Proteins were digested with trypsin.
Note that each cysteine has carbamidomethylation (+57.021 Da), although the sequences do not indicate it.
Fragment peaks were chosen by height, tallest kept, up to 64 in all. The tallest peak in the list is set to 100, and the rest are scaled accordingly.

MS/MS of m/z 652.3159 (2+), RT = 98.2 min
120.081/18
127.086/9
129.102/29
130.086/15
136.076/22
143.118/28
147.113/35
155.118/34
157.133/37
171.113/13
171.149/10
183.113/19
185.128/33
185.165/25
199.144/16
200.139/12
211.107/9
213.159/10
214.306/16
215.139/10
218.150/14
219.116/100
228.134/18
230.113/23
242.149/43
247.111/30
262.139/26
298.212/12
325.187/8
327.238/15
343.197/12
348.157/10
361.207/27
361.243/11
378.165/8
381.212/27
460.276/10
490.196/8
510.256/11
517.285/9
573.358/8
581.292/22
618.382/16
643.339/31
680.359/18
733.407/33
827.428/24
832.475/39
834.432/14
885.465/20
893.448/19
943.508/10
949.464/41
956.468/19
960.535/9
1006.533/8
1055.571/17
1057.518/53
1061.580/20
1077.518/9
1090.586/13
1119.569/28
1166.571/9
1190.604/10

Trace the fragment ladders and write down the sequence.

Precursor m/z 652.3159, charge 2+, neutral mass 1302.617 Da.

From a start of water plus a proton (19.018), the y ions read from the C-terminal end:
y1 147.113: +128.095 = K
y2 218.150: +71.037 = A
y3 381.212: +163.062 = Y
y4 510.256: +129.044 = E
y5 581.292: +71.036 = A
y6 680.359: +99.067 = V
y7 827.428: +147.069 = F
y8 956.468: +129.040 = E
y9 1057.518: +101.050 = T
The gap from the last y ion to the whole peptide (MH+) is 246.11, which corresponds to a gap consistent with M(+15.99) + V

b-ion ladder, read starting at the N-terminus, from a single proton (1.007):
b2 247.111: +246.104 = a gap consistent with M(+15.99) + V
b3 348.157: +101.046 = T

Combined: <246.104>TEFVAEYAK. These steps give only the mass of each gap.

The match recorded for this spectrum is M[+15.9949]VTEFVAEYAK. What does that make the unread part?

246.104 Da is M[+15.9949]V, whose residues add up to 246.104.
Total: 1302.617 Da calculated, 1302.617 Da from the precursor.

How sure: 99%
Matched peaks: {"147.113": "y1", "218.150": "y2", "381.212": "y3", "510.256": "y4", "581.292": "y5", "680.359": "y6", "827.428": "y7", "956.468": "y8", "1057.518": "y9", "247.111": "b2", "348.157": "b3", "129.102": "y1-H2O", "130.086": "y1-NH3", "200.139": "y2-H2O", "183.113": "b2-CH4SO", "219.116": "a2", "378.165": "int(TEF)", "120.081": "imm(F)", "136.076": "imm(Y)"}